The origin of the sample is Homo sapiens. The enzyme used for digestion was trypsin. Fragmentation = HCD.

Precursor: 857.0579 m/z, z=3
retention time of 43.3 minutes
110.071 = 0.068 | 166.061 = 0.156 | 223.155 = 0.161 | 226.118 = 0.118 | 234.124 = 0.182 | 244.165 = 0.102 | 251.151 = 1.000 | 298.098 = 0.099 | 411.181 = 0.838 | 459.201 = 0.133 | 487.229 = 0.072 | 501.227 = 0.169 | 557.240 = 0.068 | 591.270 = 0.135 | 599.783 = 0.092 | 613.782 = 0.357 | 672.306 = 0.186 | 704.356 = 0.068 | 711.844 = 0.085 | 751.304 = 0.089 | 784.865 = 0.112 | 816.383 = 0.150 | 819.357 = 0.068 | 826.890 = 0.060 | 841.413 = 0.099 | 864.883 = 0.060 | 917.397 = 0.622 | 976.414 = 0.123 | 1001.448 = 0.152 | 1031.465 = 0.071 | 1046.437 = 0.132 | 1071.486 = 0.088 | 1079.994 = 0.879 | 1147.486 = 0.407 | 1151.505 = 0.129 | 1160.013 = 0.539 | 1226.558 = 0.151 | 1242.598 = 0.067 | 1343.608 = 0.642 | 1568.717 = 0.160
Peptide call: LHC[+57.0215]PPVHC[+57.0215]PQPVTEPQQC[+57.0215]C[+57.0215]PK - 99%
Calculated monoisotopic mass: 2568.1494 Da
Precursor error: +1.0 ppm
Bond coverage: 12 of 20
Protein's organism: Homo sapiens
Annotated peaks:
251.151 b2
1079.994 y18++
411.181 b3
1343.608 y11
917.397 y7
1160.013 y19++
1147.486 y9
613.782 b10++
672.306 y11++
501.227 b8++
223.155 a2
1568.717 y13
1001.448 b8
1226.558 b10
591.270 PPVHC[+57.0215] internal
459.201 y7++
1046.437 y8
1151.505 y19-NH3++
226.118 PQ internal
784.865 y13++
244.165 y2
841.413 b7
298.098 HC[+57.0215] internal
1071.486 y18-NH3++
711.844 b12++
1031.465 y17++
819.357 y20+++
704.356 b6
110.071 H immonium
864.883 y14++
826.890 b14++